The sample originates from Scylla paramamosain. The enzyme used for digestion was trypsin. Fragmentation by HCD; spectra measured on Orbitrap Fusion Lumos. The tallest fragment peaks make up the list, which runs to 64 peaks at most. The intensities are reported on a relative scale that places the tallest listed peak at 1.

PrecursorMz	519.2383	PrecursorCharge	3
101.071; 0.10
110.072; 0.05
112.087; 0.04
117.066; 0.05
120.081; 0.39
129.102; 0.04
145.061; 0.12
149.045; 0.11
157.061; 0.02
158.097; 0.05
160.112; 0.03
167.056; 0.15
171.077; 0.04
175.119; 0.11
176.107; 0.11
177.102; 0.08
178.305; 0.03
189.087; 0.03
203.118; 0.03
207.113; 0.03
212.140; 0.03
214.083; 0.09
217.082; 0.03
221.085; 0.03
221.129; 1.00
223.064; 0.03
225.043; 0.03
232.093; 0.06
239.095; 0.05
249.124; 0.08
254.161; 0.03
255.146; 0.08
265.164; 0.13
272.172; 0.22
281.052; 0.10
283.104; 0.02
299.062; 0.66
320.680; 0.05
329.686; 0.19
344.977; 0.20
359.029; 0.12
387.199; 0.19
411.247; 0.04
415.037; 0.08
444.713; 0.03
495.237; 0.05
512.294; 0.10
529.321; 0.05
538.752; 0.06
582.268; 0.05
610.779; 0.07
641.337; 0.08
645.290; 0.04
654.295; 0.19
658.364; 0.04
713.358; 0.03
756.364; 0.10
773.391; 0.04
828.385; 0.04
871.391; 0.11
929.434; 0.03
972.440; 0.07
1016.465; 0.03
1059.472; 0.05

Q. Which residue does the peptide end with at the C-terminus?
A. R, that is, arginine.

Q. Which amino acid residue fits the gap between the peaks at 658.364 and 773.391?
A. A residue mass of 115.027, that of aspartate (D), matches the observed gap of 115.027.

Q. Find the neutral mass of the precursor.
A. Multiplying (m/z − 1.00728) by 3 gives a neutral mass of 1554.693 Da.

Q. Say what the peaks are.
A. {"imm R-NH3": 112.087, "internal-SG-CO": 117.066, "imm F": 120.081, "internal-SG": 145.061, "internal-ST-H2O": 171.077, "y1": 175.119, "internal-ST": 189.087, "internal-SGS-H2O": 214.083, "internal-TD": 217.082, "a2": 221.129, "internal-SGS": 232.093, "b2": 249.124, "y2-H2O": 254.161, "y2-NH3": 255.146, "y4++": 265.164, "y2": 272.172, "y5-H2O++": 320.680, "y5++": 329.686, "y6++": 387.199, "y3-NH3": 411.247, "y7++": 444.713, "y8++": 495.237, "y4-NH3": 512.294, "y4": 529.321, "y9++": 538.752, "y10++": 582.268, "y11++": 610.779, "y5-NH3": 641.337, "y12-H2O++": 645.290, "y12++": 654.295, "y5": 658.364, "y6-NH3": 756.364, "y6": 773.391, "y7-NH3": 871.391, "y8-NH3": 972.440, "y9-NH3": 1059.472}

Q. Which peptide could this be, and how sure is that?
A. TFSGSSTDDETRPR
Reliability: near certain

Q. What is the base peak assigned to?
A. The ion a2 accounts for m/z 221.129: the first 2 residues (TF), charge 1+, minus CO.

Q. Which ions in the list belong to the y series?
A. y1, y2, y4, y5, y6, y7, y8, y9, y10, y11 and y12.

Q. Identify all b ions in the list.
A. b2.

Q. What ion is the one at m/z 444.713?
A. The ion y7++ accounts for m/z 444.713: the last 7 residues (DDETRPR), charge 2+.